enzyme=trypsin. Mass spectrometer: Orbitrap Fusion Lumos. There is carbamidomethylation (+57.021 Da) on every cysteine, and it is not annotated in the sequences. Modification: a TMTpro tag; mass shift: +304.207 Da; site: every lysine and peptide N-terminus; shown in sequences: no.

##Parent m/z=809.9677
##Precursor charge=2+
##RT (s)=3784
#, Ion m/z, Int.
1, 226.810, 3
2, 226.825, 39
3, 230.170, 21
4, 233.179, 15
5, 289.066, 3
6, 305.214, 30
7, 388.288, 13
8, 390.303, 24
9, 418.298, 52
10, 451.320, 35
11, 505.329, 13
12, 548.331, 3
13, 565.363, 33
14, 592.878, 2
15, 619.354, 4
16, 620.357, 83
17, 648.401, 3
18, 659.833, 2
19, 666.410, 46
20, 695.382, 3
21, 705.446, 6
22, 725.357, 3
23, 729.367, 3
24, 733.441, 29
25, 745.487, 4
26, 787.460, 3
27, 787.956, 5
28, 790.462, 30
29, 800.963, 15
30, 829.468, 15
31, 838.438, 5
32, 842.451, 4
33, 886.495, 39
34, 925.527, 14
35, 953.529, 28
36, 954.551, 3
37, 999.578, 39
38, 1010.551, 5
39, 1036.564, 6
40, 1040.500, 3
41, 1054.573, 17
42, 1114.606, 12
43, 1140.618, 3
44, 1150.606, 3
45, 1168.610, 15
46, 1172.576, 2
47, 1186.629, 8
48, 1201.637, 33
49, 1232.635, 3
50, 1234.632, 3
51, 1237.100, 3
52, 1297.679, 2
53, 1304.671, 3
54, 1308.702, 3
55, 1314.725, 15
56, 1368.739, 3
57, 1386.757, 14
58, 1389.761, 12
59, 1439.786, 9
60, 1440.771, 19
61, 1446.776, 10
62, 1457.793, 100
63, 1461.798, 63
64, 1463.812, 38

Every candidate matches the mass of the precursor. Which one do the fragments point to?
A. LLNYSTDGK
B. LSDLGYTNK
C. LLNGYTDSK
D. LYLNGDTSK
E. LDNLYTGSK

B fits best.

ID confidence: 99%
Ions assigned: tag ion 305.214 | a1+ 390.303 | b1+ 418.298 | y1+ 451.320 | b2+ 505.329 | y2-NH3+ 548.331 | y2+ 565.363 | b3+ 620.357 | y3-H2O+ 648.401 | y3+ 666.410 | a4+ 705.446 | b4+ 733.441 | b5+ 790.462 | parent-H2O++ 800.963 | y4+ 829.468 | y5+ 886.495 | a6+ 925.527 | b6+ 953.529 | y6+ 999.578 | b7-H2O+ 1036.564 | b7+ 1054.573 | y7+ 1114.606 | a8+ 1140.618 | b8-H2O+ 1150.606 | b8+ 1168.610 | y8+ 1201.637